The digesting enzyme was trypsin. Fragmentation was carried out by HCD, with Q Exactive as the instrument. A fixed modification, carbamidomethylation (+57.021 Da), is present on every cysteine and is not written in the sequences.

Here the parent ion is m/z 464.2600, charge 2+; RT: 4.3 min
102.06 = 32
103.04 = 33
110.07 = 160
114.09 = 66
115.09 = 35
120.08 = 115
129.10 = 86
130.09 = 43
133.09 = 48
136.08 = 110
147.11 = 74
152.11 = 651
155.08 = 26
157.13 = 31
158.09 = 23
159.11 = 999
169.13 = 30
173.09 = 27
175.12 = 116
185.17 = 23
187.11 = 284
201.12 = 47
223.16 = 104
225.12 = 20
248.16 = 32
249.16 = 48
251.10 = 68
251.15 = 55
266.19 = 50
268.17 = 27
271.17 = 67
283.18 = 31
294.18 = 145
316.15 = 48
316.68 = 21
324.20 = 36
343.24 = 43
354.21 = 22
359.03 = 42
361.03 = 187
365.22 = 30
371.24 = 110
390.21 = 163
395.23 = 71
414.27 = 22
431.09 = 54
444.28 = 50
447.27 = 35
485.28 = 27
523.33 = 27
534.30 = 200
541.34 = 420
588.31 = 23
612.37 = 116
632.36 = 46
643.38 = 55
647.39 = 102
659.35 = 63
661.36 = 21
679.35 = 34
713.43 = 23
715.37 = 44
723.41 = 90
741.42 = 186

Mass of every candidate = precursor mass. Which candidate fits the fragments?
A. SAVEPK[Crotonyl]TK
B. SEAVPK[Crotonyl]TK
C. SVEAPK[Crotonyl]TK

Chosen: C (SVEAPK[Crotonyl]TK).

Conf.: strong, 90%
Fragment annotation: 159.11: a(2); 541.34: y(4); 187.11: b(2); 741.42: y(6); 612.37: y(5); 723.41: y(6)-H2O; 129.10: y(1)-H2O; 147.11: y(1); 395.23: internal PK[Crotonyl]T; 271.17: y(4)^2; 444.28: y(3); 316.15: b(3); 130.09: y(1)-NH3; 248.16: y(2); 102.06: immonium E; 365.22: internal APK[Crotonyl]; 523.33: y(4)-H2O